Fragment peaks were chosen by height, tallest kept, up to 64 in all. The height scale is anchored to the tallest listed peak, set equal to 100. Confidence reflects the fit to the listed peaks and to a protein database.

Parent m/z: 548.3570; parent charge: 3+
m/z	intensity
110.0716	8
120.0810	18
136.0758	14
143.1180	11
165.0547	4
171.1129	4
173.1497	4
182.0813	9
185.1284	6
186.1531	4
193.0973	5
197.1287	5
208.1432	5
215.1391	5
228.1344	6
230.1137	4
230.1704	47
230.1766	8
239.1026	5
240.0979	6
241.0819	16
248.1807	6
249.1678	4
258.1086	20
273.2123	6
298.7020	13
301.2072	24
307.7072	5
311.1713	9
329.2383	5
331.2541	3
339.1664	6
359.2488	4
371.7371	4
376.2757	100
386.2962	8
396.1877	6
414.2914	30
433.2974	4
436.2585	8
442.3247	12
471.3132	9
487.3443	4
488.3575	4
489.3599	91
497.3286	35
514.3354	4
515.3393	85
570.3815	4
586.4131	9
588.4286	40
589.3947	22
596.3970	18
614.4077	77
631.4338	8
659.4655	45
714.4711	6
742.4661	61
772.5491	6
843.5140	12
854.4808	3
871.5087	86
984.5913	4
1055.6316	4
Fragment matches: y1 at 376.2757, y2 at 489.3599, y3 at 588.4286, y4 at 659.4655, y5 at 772.5491, b1 at 301.2072, b2 at 414.2914, b3 at 515.3393, b4 at 614.4077, b5 at 742.4661, b6 at 871.5087, b7 at 984.5913, b8 at 1055.6316, y1-17 at 359.2488, b3-18 at 497.3286, b4-18 at 596.3970, b6-17 at 854.4808, a1 at 273.2123, a2 at 386.2962, a3 at 487.3443, a4 at 586.4131, a5 at 714.4711, a6 at 843.5140, int AV-28 at 143.1180, int AV at 171.1129, int IA at 185.1284, int IT-18 at 197.1287, int IT at 215.1391, int VQ at 228.1344, int QE-28 at 230.1137, int QE-18 at 240.0979, int QE at 258.1086, tag ion at 230.1704
Likeliest peptide: (+229.16)-AITVQEIAVLK(+229.16) (0.99)
Theoretical neutral mass: 1642.0435 Da; Error: +3.5 ppm; Matched intensity: 79%; Backbone bonds with an ion: 10 of 10; Protein: Pseudouridylate synthase 7 homolog (PUS7, Q96PZ0); Location: 297-307; Precursor neutral mass: 1642.049 Da

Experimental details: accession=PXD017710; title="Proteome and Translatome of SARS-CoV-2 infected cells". The biological material was derived from Homo sapiens. For digestion, trypsin was used. The fragmentation method was HCD, and the measurements were made on Q Exactive HF.